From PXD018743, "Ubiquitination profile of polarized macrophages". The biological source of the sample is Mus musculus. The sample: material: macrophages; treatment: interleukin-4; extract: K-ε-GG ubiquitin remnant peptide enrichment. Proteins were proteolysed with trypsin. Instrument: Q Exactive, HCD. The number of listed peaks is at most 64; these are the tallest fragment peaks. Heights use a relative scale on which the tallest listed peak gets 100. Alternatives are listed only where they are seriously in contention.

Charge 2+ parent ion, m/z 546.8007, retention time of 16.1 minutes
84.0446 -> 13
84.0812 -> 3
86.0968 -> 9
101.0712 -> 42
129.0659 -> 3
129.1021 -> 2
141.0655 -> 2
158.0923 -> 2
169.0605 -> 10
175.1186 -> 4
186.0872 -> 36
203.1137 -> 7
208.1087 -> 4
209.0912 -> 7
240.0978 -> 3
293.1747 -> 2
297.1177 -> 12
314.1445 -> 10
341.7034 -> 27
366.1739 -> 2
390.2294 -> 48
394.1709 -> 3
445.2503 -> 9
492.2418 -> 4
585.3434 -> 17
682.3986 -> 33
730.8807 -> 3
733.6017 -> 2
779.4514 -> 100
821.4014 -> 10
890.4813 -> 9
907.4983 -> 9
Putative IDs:
  GQQPPPAK[GG]R 0.99
Molecular formula: C46H77N17O14
Calculated mass: 1091.5836 Da
Explained intensity: 82%
Backbone bonds with an ion: 5 of 8
Source protein: Zinc finger SWIM domain-containing protein 6 (Zswim6, Q80TB7)
Order taken from the database: G1-Q2, P6-K8
Fragment annotation: {"y1": 175.1186, "y4": 585.3434, "y4++": 293.1747, "y5": 682.3986, "y5++": 341.7034, "y6": 779.4514, "y6++": 390.2294, "b2": 186.0872, "b3": 314.1445, "y7-NH3": 890.4813, "b2-NH3": 169.0605, "b3-NH3": 297.1177, "b4-NH3": 394.1709, "a2": 158.0923, "Imm-Q-NH3": 84.0446, "Imm-Q": 101.0712}